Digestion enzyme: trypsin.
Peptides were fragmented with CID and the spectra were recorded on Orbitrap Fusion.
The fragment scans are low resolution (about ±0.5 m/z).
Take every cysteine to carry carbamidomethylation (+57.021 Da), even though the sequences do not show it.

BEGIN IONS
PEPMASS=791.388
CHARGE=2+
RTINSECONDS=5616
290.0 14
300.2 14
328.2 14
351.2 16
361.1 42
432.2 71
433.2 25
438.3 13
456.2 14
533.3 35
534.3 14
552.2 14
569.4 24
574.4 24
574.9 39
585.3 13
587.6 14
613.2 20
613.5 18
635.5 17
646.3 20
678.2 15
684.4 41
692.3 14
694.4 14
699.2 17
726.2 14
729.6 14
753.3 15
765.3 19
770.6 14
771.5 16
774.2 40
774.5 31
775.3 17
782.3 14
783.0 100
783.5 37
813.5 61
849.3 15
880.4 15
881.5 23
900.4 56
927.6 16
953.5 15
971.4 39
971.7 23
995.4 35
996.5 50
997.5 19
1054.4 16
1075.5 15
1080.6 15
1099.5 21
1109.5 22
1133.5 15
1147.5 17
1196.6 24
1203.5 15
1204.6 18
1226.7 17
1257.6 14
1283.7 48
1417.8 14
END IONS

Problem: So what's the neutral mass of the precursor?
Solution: Multiplying (m/z − 1.00728) by 2 gives a neutral mass of 1580.761 Da.

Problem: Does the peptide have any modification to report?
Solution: Yes, this peptide has oxidation on M9.

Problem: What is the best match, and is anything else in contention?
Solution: SVISSIDSM[Oxidation]LTAADR
Reliability: almost certain

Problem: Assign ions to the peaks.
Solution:
m/z 432.2: y4
m/z 361.1: y3
m/z 684.4: b7-H2O
m/z 533.3: y5
m/z 995.4: y9
m/z 433.2: y4 isotope
m/z 569.4: b6-H2O
m/z 646.3: y6
m/z 1203.5: b12-H2O
m/z 880.4: y8
m/z 456.2: b5-H2O
m/z 290.0: y2
m/z 534.3: y5 isotope
m/z 782.3: parent-H2O++
m/z 300.2: b3

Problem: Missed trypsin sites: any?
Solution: No missed cleavages.

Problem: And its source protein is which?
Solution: Mesencephalic astrocyte-derived neurotrophic factor homolog (AB1Y20_011520, A0AB34IIG2), residues 43 to 57.

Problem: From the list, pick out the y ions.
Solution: y2, y3, y4, y5, y6, y8 and y9.

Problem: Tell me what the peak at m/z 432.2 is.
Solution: You are looking at y4 at m/z 432.2, which corresponds to the last 4 residues (AADR), charge 1+.